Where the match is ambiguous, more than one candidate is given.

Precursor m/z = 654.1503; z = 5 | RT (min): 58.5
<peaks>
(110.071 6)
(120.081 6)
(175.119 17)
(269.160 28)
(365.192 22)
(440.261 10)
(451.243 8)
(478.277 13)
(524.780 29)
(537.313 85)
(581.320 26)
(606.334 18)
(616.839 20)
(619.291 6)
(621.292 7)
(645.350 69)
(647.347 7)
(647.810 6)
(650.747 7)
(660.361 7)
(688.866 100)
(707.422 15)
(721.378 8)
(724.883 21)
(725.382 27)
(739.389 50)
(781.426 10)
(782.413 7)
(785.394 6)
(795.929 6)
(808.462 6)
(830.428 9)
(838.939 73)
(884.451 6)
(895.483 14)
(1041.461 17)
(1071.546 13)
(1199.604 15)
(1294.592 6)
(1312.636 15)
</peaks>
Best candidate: INHLGAPSPRYLELDLTSGALFVNERIDR
Estimated confidence: very strong
Mods: none | Calculated monoisotopic mass: 3265.7208 Da | Error: -1.7 ppm | Intensity explained: 69% | Cleavages seen: 15 of 28 | Protein: Protocadherin alpha-C2 (PCDHAC2, Q9Y5I4) | Species: Homo sapiens | Observed mass: 3265.715 Da | Order not fixed by the main ion series: I1-H3, G5-A6, P7-L12, V23-D28
Peak labels:
110.07 → imm. H
120.08 → imm. F
175.12 → y1
365.19 → b3
451.24 → y7++
478.28 → b4
524.78 → y8++
581.32 → y9++
606.33 → b6
616.84 → y10++
645.35 → y11++
650.75 → precursor-NH3^5
660.36 → b12++
688.87 → y12++
724.88 → b13++
725.38 → b13++ iso1
739.39 → y13++
781.43 → b14++
785.39 → y6-NH3
795.93 → y14++
830.43 → b15-NH3++
838.94 → b15++
884.45 → y7-NH3
895.48 → b16++

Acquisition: Sample from Homo sapiens. enzyme=trypsin. Fragmentation technique: HCD.